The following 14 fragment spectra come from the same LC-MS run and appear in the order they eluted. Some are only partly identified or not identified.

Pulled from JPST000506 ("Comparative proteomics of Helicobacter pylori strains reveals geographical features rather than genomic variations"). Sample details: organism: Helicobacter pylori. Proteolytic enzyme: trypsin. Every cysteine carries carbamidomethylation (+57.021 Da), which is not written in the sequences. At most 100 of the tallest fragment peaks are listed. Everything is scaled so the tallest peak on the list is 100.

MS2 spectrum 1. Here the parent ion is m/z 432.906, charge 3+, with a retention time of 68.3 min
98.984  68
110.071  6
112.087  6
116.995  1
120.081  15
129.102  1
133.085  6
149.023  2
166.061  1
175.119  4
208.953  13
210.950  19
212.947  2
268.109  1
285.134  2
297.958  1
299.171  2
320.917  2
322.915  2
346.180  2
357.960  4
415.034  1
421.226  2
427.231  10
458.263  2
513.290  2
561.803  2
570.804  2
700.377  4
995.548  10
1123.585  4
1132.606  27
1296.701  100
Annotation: 1296.701 is prec; 1132.606 is y10-NH3; 120.081 is Imm-F; 995.548 is y9-NH3; 427.231 is prec-NH3³⁺; 112.087 is Imm-R-NH3; 110.071 is Imm-H; 175.119 is y1; 700.377 is y7; 299.171 is b4²⁺; 346.180 is y3; 561.803 is b10²⁺; 285.134 is b2
Suggested sequence: FHRRPGSIGNR
Match confidence: strong, 90%

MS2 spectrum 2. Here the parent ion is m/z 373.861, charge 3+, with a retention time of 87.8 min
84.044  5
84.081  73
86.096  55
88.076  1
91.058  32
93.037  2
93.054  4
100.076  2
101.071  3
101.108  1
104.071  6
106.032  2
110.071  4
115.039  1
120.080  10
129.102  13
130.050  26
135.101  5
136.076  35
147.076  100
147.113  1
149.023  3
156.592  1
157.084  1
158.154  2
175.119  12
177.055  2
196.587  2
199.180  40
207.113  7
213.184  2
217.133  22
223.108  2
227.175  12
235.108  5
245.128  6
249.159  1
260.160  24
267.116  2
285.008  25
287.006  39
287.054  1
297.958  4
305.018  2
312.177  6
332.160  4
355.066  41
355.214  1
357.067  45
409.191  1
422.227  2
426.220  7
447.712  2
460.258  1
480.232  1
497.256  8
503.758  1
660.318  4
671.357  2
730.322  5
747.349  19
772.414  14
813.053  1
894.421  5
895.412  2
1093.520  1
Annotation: 84.081 is Imm-K-NH3; 136.076 is Imm-Y; 747.349 is y6; 175.119 is y1; 120.080 is Imm-F; 497.256 is y4; 426.220 is y3; 312.177 is y2; 730.322 is y6-NH3; 894.421 is y7; 660.318 is y5; 110.071 is Imm-H; 447.712 is y7²⁺; 101.108 is a1; 409.191 is y3-NH3; 480.232 is y4-NH3; 460.258 is b4; 156.592 is y2²⁺; 355.214 is b3-H2O
Suggested sequence: KPFSYANHR
Match confidence: very strong, 99%

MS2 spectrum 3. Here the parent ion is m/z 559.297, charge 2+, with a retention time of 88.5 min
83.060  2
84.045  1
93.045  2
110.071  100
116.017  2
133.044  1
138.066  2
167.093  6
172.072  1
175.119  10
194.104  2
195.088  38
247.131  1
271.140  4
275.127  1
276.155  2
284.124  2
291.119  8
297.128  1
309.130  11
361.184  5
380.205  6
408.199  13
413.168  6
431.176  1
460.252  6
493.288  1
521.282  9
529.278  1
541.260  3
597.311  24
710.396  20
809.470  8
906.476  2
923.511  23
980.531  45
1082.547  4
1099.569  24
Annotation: 110.071 is Imm-H; 980.531 is y9; 195.088 is b2; 597.311 is y5; 923.511 is y8; 710.396 is y6; 408.199 is b4; 309.130 is b3; 175.119 is y1; 521.282 is b5; 809.470 is y7; 291.119 is b3-H2O; 380.205 is a4; 460.252 is y4; 167.093 is a2; 361.184 is y3; 271.140 is int. GNV; 906.476 is y8-NH3; 172.072 is int. GN; 493.288 is a5; 84.045 is Imm-E-H2O
Suggested sequence: HGNVIHVGER
Match confidence: very strong, 99%

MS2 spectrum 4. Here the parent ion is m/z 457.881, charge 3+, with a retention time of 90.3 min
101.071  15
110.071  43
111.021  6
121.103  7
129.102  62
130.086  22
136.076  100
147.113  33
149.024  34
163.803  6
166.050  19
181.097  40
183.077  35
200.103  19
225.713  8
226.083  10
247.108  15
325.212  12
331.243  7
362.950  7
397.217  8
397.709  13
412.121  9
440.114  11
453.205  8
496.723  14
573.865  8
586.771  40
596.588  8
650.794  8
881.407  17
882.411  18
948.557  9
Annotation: 136.076 is Imm-Y; 129.102 is y1-H2O; 586.771 is y9²⁺; 183.077 is b2-NH3; 147.113 is y1; 130.086 is y1-NH3; 200.103 is b2; 882.411 is y7 isotope; 881.407 is y7; 101.071 is Imm-Q; 496.723 is y8-NH3²⁺; 650.794 is y10²⁺
Suggested sequence: AQYQGYRDENK
Match confidence: strong, 90%

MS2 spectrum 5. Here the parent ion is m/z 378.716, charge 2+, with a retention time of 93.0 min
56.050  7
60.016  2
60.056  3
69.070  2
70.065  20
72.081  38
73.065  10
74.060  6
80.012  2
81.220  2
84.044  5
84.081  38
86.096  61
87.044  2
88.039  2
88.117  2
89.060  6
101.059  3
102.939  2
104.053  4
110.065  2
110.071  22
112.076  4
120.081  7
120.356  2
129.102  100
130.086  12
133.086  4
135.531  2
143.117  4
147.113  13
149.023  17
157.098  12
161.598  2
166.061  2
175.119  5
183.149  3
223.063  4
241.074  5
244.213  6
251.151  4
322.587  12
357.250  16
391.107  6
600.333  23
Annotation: 129.102 is a2; 86.096 is Imm-L/I; 84.081 is Imm-K-NH3; 72.081 is Imm-V; 600.333 is y6; 70.065 is Imm-P; 357.250 is y3; 147.113 is y1; 130.086 is y1-NH3; 157.098 is b2; 84.044 is Imm-E-H2O
Suggested sequence: GVGGEPIK
Match confidence: moderate, 65%
Lower-ranked matches: none of these [very weak, 35%]

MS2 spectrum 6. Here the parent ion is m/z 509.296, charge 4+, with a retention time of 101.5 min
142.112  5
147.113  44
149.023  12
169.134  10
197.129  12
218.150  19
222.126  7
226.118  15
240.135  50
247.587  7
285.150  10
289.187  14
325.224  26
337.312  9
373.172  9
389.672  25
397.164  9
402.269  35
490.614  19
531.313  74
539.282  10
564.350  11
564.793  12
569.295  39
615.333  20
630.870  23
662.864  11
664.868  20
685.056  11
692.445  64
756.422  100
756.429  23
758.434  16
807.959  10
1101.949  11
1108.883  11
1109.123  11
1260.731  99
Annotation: 756.422 is y7; 1260.731 is b11-H2O; 531.313 is y5; 692.445 is b6-H2O; 240.135 is b2-H2O; 147.113 is y1; 569.295 is int. PVKED; 402.269 is y4; 325.224 is int. KPV; 630.870 is b11-H2O²⁺; 218.150 is y2; 226.118 is int. PQ; 289.187 is y3; 564.793 is y10²⁺; 197.129 is int. PV; 662.864 is y12²⁺; 564.350 is b5-H2O; 807.959 is b14-H2O²⁺; 169.134 is int. PV-CO; 539.282 is int. PQELA; 373.172 is int. KED
Suggested sequence: EKKPVKPVKEDPQELAAK
Match confidence: strong, 90%

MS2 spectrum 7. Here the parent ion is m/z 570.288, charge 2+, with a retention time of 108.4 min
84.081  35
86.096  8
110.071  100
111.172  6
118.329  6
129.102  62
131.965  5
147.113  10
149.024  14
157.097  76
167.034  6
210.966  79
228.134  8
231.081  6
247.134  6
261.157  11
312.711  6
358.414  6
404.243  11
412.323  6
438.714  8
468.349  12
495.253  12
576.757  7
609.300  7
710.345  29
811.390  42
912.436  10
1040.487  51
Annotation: 157.097 is b2; 129.102 is a2; 1040.487 is y10; 811.390 is y7; 84.081 is Imm-K-NH3; 710.345 is y6; 495.253 is y4; 261.157 is y2; 912.436 is y8; 147.113 is y1; 228.134 is b3; 609.300 is y5
Suggested sequence: VGATTTNSFNK
Match confidence: very strong, 99%

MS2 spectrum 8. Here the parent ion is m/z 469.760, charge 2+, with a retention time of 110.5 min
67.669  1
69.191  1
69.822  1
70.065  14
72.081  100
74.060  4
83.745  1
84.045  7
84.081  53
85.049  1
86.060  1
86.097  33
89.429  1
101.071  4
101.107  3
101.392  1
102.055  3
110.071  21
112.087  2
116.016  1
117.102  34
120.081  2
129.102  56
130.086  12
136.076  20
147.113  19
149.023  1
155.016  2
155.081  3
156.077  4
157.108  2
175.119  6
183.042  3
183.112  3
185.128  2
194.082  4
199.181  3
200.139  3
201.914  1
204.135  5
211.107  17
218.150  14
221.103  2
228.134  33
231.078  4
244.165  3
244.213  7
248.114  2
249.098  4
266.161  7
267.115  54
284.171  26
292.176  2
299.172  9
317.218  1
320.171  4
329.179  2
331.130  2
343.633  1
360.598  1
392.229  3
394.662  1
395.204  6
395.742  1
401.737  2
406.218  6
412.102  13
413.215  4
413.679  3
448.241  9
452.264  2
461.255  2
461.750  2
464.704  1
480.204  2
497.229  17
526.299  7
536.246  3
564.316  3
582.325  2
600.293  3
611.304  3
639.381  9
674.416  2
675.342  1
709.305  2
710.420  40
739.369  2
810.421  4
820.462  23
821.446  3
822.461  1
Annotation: 129.102 is y1-H2O; 84.081 is Imm-K-NH3; 86.097 is Imm-L/I; 136.076 is Imm-Y; 147.113 is y1; 130.086 is y1-NH3; 204.135 is y2; 810.421 is y8; 101.107 is a1; 183.112 is b2-NH3; 200.139 is b2; 317.218 is y3
Suggested sequence: KAAGMYLGK
Match confidence: strong, 90%

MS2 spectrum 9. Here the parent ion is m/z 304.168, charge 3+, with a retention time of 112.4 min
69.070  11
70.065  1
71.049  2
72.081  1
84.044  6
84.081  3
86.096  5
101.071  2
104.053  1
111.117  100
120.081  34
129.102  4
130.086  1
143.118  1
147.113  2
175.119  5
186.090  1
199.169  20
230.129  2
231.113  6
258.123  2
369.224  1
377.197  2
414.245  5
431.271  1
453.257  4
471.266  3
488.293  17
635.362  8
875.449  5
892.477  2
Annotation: 120.081 is Imm-F; 488.293 is y4; 635.362 is y5; 84.044 is Imm-Q-NH3; 175.119 is y1; 414.245 is y3-NH3; 471.266 is y4-NH3; 84.081 is Imm-K-NH3; 101.071 is a1; 258.123 is b2-H2O; 431.271 is y3
Suggested sequence: QFFGQKR
Match confidence: very strong, 99%

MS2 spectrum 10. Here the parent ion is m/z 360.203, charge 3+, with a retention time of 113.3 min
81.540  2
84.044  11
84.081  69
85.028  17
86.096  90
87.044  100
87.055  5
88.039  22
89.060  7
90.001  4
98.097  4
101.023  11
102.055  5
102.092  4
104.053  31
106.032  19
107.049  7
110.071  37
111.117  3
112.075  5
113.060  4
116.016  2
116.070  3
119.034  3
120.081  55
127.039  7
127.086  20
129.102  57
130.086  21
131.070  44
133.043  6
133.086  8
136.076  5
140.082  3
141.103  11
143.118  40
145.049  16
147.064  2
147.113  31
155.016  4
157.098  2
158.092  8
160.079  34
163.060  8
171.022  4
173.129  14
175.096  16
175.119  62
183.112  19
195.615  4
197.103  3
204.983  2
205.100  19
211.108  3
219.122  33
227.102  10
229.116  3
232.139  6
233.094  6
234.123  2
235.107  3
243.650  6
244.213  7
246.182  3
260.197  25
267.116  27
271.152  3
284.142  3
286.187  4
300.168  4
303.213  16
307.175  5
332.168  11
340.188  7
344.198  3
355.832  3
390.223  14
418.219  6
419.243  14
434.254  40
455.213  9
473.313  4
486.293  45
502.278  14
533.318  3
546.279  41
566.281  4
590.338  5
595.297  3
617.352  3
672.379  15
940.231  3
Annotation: 84.081 is Imm-K-NH3; 175.119 is y1; 120.081 is Imm-F; 546.279 is b6; 434.254 is y3; 104.053 is Imm-M; 303.213 is y2; 390.223 is a4; 158.092 is y1-NH3; 418.219 is b4; 590.338 is y5; 286.187 is y2-NH3; 271.152 is b3; 533.318 is y4; 197.103 is b2-NH3
Suggested sequence: GRGFAGVMKR
Match confidence: very strong, 99%

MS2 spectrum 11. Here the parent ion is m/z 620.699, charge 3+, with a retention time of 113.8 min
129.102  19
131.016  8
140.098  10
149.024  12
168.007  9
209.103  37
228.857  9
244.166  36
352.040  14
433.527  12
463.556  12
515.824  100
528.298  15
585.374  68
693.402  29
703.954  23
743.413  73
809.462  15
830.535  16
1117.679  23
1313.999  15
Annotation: 743.413 is b6; 244.166 is y2; 693.402 is y6; 1117.679 is y10; 129.102 is y1-H2O; 528.298 is b4
Suggested sequence: KRNESKPTILLAHQPK
Match confidence: strong, 90%

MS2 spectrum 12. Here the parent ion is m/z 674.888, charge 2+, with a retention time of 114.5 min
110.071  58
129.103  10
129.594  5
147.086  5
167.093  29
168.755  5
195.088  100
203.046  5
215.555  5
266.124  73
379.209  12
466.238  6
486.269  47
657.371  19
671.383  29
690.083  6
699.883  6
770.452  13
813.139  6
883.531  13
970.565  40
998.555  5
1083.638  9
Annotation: 195.088 is b2; 266.124 is b3; 110.071 is Imm-H; 486.269 is y5; 970.565 is y10; 671.383 is y7; 167.093 is a2; 883.531 is y9; 770.452 is y8; 379.209 is b4; 129.103 is y1-H2O; 1083.638 is y11; 466.238 is b5
Suggested sequence: GHALSIVGKPNAGK
Match confidence: very strong, 99%

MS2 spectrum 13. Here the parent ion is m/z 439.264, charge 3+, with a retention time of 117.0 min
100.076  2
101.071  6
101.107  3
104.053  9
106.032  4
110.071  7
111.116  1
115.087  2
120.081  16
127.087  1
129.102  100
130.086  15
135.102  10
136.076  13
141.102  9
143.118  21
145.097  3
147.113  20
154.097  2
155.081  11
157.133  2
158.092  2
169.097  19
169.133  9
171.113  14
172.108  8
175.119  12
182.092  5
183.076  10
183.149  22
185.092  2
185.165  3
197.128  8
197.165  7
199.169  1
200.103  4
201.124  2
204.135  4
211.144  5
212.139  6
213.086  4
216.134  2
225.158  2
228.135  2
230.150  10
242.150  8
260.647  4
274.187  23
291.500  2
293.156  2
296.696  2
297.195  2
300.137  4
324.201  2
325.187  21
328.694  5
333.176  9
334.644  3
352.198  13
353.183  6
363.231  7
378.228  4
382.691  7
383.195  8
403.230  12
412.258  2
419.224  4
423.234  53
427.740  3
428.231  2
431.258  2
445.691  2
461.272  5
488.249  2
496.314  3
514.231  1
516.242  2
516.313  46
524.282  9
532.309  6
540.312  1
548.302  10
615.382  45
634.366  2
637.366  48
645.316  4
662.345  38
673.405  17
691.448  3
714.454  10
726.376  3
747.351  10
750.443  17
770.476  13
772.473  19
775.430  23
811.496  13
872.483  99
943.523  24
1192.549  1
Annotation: 516.313 is y4; 615.382 is y5; 274.187 is y2; 811.496 is y7; 175.119 is y1; 403.230 is y3; 714.454 is y6; 104.053 is Imm-M; 212.139 is b2-CH4SO; 101.107 is a1; 293.156 is b5-NH3²⁺; 158.092 is y1-NH3; 488.249 is b4-NH3
Suggested sequence: KM(ox)TKPVVIEVR
Match confidence: strong, 95%
Lower-ranked matches: KTM(ox)KPVVIEVR [very weak, 5%]
Two adjacent residues could be the other way round.
Apparently also in the isolation window: QAGLAPLNSKGEK, charge 3, m/z 438.25; its peaks: 147.113 is y1; 200.103 is b2; 333.176 is y3; 461.272 is y4; 548.302 is y5; 662.345 is y6; 775.430 is y7; 872.483 is y8; 943.523 is y9

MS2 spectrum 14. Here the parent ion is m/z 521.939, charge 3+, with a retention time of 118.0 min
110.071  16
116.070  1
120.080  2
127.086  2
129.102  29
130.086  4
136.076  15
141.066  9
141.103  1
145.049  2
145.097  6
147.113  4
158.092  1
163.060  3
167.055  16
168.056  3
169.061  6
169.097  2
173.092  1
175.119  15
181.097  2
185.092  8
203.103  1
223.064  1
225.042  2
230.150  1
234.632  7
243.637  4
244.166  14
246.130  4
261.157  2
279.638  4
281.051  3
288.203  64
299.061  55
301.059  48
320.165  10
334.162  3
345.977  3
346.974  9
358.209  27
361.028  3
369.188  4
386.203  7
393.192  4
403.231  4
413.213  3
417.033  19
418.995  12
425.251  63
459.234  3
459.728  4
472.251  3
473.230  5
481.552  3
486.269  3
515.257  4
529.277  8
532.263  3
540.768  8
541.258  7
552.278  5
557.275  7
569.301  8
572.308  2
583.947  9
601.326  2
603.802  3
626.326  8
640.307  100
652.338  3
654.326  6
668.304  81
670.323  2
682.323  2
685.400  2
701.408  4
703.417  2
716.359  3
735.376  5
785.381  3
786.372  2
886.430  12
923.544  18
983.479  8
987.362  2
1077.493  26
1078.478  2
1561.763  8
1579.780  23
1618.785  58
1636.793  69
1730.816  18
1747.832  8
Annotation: 129.102 is y1-H2O; 358.209 is y3; 136.076 is Imm-Y; 145.097 is a2; 473.230 is y4; 130.086 is y1-NH3; 147.113 is y1; 716.359 is y6; 603.802 is b11²⁺; 652.338 is b12²⁺; 572.308 is b6; 261.157 is y2; 685.400 is b7; 601.326 is y5; 173.092 is b2
Suggested sequence: ATKVDGIYDKDPNK
Match confidence: strong, 90%